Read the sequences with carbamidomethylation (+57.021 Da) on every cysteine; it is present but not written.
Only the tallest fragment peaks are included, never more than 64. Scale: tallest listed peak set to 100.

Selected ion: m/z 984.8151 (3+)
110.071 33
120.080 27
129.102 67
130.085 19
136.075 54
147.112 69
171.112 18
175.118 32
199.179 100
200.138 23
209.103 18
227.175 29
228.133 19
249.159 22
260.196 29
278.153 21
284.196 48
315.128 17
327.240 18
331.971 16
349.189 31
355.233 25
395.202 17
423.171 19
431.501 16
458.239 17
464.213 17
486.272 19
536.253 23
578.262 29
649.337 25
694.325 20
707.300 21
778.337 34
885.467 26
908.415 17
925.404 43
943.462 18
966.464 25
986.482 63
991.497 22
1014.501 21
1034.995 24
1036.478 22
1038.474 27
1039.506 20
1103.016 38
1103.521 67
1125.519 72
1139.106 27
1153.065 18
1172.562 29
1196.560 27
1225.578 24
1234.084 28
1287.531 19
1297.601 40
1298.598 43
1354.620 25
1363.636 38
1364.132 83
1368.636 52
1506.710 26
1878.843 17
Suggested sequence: LIGAMYVHTADKFHATASLFAENDAMK [confident, 99%]
PTMs: none
Elemental formula: C132H202N34O39S2
Calculated monoisotopic mass: 2951.4310 Da
Matched intensity: 71%
Bond coverage: 20 of 26
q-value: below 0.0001
Protein match: ATPase (CTM46_03435, A0A2D3LJ57)
Neutral mass: 2951.423 Da
Order not fixed by the main ion series: T9-D11, K12-H14, S18-L19
Labelled peaks: 199.18 (a2), 1364.13 (y25 2+ iso1), 1125.52 (y10), 147.11 (y1), 129.10 (y1-H2O), 1103.52 (y20 2+ iso1), 136.08 (Imm-Y), 1368.64 (y13), 284.20 (b3), 925.40 (y8), 1298.60 (y12 iso1), 1297.60 (y12), 1363.64 (y25 2+), 1103.02 (y20 2+), 778.34 (y7), 110.07 (Imm-H), 349.19 (y3), 578.26 (y5), 1172.56 (b11), 227.18 (b2), 1234.08 (y22 2+), 1196.56 (y11), 120.08 (Imm-F), 885.47 (b8), 355.23 (b4), 1354.62 (y25-H2O 2+), 649.34 (b6), 1225.58 (y22-NH3 2+), 707.30 (y6), 278.15 (y2), 423.17 (int. GAMY), 130.09 (y1-NH3), 486.27 (b5), 209.10 (int. HA), 327.24 (a4), 171.11 (int. IG), 1878.84 (y17-NH3), 315.13 (int. AEN), 464.21 (y4)

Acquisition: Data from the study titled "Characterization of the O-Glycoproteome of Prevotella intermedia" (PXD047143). The origin of the sample is Prevotella intermedia ATCC 25611 = DSM 20706. Recorded for this sample: strain: ATCC 25611. Proteins were subjected to digestion with trypsin. Data acquired on Orbitrap Fusion Lumos.